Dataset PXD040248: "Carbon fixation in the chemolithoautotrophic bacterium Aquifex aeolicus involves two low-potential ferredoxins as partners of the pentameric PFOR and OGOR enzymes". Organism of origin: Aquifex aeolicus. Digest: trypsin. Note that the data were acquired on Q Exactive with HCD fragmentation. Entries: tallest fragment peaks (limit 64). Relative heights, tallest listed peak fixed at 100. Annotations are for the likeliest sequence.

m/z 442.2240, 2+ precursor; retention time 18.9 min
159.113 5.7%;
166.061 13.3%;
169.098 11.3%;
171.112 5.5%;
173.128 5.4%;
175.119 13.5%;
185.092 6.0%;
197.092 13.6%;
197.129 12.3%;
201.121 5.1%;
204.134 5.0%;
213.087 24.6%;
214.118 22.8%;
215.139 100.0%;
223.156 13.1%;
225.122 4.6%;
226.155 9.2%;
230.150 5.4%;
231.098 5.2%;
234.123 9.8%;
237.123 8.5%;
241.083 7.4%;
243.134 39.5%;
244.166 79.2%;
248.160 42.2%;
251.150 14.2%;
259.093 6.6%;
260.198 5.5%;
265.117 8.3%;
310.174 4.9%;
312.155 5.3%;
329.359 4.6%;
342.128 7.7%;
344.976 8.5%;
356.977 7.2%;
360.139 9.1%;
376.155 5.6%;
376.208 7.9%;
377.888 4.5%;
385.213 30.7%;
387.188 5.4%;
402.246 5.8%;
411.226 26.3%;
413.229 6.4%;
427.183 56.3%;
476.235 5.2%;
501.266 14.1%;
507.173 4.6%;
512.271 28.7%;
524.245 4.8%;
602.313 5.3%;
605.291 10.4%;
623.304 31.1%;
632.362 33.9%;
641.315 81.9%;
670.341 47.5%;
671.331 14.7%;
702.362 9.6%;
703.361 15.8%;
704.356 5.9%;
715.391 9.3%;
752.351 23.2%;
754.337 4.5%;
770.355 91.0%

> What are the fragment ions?
248.16 is y2 +TK, 411.23 is y3 +Y, 512.27 is y4 +T, 641.32 is y5 +E, 770.36 is y6 +E, 243.13 is b2 +LE, 230.15 is y2-H2O, 623.30 is y5-H2O, 312.16 is y5-H2O++, 752.35 is y6-H2O, 225.12 is b2-H2O, 215.14 is a2, 213.09 is ET-H2O internal, 231.10 is ET internal, 237.12 is TY-CO internal, 241.08 is EE-H2O internal, 259.09 is EE internal, 265.12 is TY internal, 342.13 is EET-H2O internal, 360.14 is EET internal

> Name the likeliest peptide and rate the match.
LEETYTK
How sure: confident, 99%
Other contenders: none

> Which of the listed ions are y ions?
y2, y3, y4, y5 and y6.

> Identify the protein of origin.
Outer membrane efflux protein (aq_699, O66918), residues 61 to 67.